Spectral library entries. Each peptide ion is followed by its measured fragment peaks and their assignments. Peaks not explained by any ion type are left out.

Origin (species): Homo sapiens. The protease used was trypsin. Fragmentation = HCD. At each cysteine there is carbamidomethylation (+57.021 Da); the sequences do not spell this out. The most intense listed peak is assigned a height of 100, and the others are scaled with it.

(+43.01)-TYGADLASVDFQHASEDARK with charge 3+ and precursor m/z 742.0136
136.0757 100 imm. Y
145.0608 13 b1
201.1232 10 internal DL-CO
221.0919 13 internal YG
229.1178 8 internal DL
244.0925 21 internal GAD
263.1020 5 internal DF
290.1133 33 b2-H2O
292.1289 7 internal YGA
300.1549 8 internal ADL
302.1345 9 internal SVD
308.1241 6 b2
357.1776 7 internal GADL
365.1452 43 b3
373.1712 6 internal ASVD
374.2508 57 y3
391.1609 5 internal DFQ
407.1554 35 internal YGAD
436.1823 6 b4
449.2029 6 internal SVDF
457.2280 9 y8^2+
489.2778 6 y4
551.2092 6 b5
594.7919 8 y10^2+
652.3040 14 y11^2+
701.8374 9 y12^2+
705.3524 25 y6
745.3552 21 y13^2+
772.3674 6 y14-NH3^2+
776.3893 31 y7
780.8729 32 y14^2+
837.4151 14 y15^2+
894.9268 18 y16^2+
913.4482 40 y8
930.4466 5 y17^2+
950.4482 7 y18-NH3^2+
958.9561 16 y18^2+
1041.5066 19 y9
1188.5812 15 y10
1303.6005 25 y11
1402.6726 6 y12
1489.6971 17 y13
1560.7266 8 y14
Match confidence: 99%

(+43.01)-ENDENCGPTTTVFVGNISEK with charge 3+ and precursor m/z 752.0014
172.0724 4 internal GN
173.0557 27 b1
199.1082 5 internal PT
271.1398 4 internal VGN
359.1199 12 internal NDE
363.1877 24 y3
402.1243 4 b3
473.1630 4 internal NDEN
476.2754 9 y4
590.3106 9 y5
647.3358 80 y6
746.4048 38 y7
788.2259 4 b6-NH3
805.2478 9 b6
893.4739 100 y8
992.5384 28 y9
1093.5787 12 y10
1194.6433 4 y11
1392.7363 5 y13
1449.7572 5 y14
Match confidence: 99%

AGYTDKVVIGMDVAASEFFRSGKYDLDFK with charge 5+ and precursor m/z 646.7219
101.0716 12 a2
102.0555 16 imm. E
104.0533 29 imm. M
115.0870 17 internal AA-CO
120.0812 49 imm. F
129.0656 11 b2
129.1025 98 y1-H2O
130.0866 15 y1-NH3
136.0759 100 imm. Y
143.0816 13 internal AA
143.1183 15 internal IG-CO
147.1128 32 y1
161.0744 26 internal GM-CO
171.1129 14 internal IG
187.1079 64 internal DV-CO
189.0693 19 internal GM
215.1028 22 internal DV
217.0818 10 internal TD
247.0745 16 internal MD
276.1723 8 y2-H2O
286.1407 12 internal DVA
294.1813 87 y2
304.0962 39 internal GMD
375.1708 9 b4-H2O
409.2090 14 y3
417.1798 12 internal IGMD
522.2935 18 y4
636.2949 13 b6
637.3135 13 y5
717.3547 19 b7-H2O
735.3669 45 b7
761.8924 12 y12^2+
800.3868 8 y6
826.4119 9 y13^2+
834.4346 45 b8
869.9274 29 y14^2+
905.4484 32 y15^2+
940.9631 45 y16^2+
947.5170 8 b9
990.5002 9 y17^2+
1004.5470 11 b10
1048.0048 9 y18^2+
Match confidence: 99%

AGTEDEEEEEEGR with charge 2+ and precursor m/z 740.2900
102.0552 15 imm. E
129.0659 10 b2
141.0659 10 internal GT-H2O
159.0766 10 internal GT
175.1191 23 y1
203.1026 15 internal TE-CO
212.1030 27 b3-H2O
213.0865 18 internal TE-H2O
230.1132 21 b3
231.0978 13 internal TE
232.1403 37 y2
241.0831 5 internal EE-H2O
245.0777 10 internal ED
259.0927 5 internal EE
328.1147 13 internal TED-H2O
341.1465 25 b4-H2O
346.1255 9 internal TED
361.1791 21 y3
456.1700 18 b5-H2O
490.2259 32 y4
585.2126 5 b6-H2O
619.2687 47 y5
731.2917 8 parent-H2O^2+
748.3111 56 y6
859.3391 12 y7-H2O
877.3549 76 y7
988.3848 15 y8-H2O
1006.3950 48 y8
1103.4055 5 y9-H2O
1121.4242 100 y9
1232.4478 12 y10-H2O
1250.4637 26 y10
Match confidence: 99%

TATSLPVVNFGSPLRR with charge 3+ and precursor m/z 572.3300
120.0816 6 imm. F
145.0979 23 a2
169.1341 6 internal PV-CO
171.0766 1 internal TS-H2O
173.0929 15 b2
175.1195 9 y1
189.0878 3 internal TS
197.1293 5 internal PV
256.1299 3 b3-H2O
274.1403 3 b3
296.1985 3 internal PVV
343.1629 5 b4-H2O
410.2413 2 internal PVVN
456.2469 4 b5-H2O
523.3027 6 y9^2+
612.8497 7 y11-NH3^2+
621.3622 100 y11^2+
668.3869 3 y6-NH3
677.9040 9 y12^2+
678.4078 9 y12^2+ 13C
685.4139 3 y6
721.4219 20 y13^2+
721.9222 24 y13^2+ 13C
763.4258 6 y14-NH3^2+
771.9439 45 y14^2+
772.4451 49 y14^2+ 13C
807.4621 3 y15^2+
807.9631 5 y15^2+ 13C
929.5038 4 y8-NH3
1028.5696 4 y9-NH3
Match confidence: 99%